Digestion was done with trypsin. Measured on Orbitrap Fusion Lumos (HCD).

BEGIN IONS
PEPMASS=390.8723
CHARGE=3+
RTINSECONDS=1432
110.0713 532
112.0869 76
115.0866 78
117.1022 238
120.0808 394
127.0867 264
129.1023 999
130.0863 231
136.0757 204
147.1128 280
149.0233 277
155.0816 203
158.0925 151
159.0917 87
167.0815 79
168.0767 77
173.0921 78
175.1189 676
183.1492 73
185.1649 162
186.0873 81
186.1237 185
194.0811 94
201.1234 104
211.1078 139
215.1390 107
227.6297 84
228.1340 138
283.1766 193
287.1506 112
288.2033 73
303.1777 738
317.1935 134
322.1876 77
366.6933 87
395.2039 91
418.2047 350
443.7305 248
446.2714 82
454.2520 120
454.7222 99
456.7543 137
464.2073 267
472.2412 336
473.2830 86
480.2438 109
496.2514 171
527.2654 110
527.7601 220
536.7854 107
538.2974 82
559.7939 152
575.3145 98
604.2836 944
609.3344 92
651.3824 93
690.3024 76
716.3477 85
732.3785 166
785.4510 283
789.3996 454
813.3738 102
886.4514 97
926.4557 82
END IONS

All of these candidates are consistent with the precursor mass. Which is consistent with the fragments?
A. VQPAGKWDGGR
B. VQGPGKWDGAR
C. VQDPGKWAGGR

VQGPGKWDGAR, listed as B. The matched b and y ions number 3 for A, 12 for B and 3 for C.

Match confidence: 99%
Peak annotations:
112.0869 → imm R-NH3
127.0867 → internal-GP-CO
155.0816 → internal-GP
158.0925 → y1-NH3
159.0917 → imm W
175.1189 → y1
186.0873 → internal-QG
186.1237 → internal-GK
211.1078 → b2-NH3
228.1340 → b2
283.1766 → internal-PGK
303.1777 → y3
366.6933 → y6++
395.2039 → y7++
418.2047 → y4
443.7305 → y8++
472.2412 → y9++
527.2654 → y10-H2O++
527.7601 → y10-NH3++
604.2836 → y5
732.3785 → y6
789.3996 → y7
886.4514 → y8
926.4557 → y9-NH3